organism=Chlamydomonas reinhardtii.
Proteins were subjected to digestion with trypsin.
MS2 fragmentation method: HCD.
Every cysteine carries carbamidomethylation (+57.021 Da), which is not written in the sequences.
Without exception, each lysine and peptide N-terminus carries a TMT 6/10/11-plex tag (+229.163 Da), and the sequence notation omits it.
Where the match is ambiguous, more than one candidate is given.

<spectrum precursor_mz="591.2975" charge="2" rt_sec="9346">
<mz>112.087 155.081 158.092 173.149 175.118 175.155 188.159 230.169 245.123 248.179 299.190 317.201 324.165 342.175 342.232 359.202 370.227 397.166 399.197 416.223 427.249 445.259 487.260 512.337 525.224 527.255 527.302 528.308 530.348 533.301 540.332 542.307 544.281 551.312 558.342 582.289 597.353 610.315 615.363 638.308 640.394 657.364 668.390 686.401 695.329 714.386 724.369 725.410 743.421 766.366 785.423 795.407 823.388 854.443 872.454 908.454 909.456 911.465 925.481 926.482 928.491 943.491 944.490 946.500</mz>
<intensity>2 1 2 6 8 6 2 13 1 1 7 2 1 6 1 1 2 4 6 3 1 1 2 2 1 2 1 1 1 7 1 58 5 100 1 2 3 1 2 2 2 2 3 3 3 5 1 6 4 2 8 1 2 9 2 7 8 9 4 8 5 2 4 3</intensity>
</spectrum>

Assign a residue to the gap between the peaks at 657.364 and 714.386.
The spacing comes out at 57.022. That corresponds to glycine (G), residue mass 57.021.

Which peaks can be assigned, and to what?
175.118 y1 +R | 359.202 y3 +PS | 416.223 y4 +G | 487.260 y5 +A | 544.281 y6 +G | 657.364 y7 +L | 714.386 y8 +G | 785.423 y9 +A | 397.166 b1 +S[+79.9663] | 525.224 b3 +AG | 638.308 b4 +L | 695.329 b5 +G | 766.366 b6 +A | 823.388 b7 +G | 158.092 y1-NH3 | 245.123 y2-NH3 | 342.175 y3-NH3 | 399.197 y4-NH3 | 527.255 y6-NH3 | 370.227 b2-H3PO4 | 427.249 b3-H3PO4 | 540.332 b4-H3PO4 | 597.353 b5-H3PO4 | 668.390 b6-H3PO4 | 725.410 b7-H3PO4 | 610.315 a4 | 542.307 precursor-H3PO4++ | 582.289 precursor-H2O++ | 112.087 immonium R-NH3 | 230.169 intact tag

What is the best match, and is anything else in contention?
{"S[+79.9663]AGLGAGPSR": "high"}

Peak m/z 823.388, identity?
You are looking at b7 at m/z 823.388, which corresponds to the first 7 residues (SAGLGAG), charge 1+.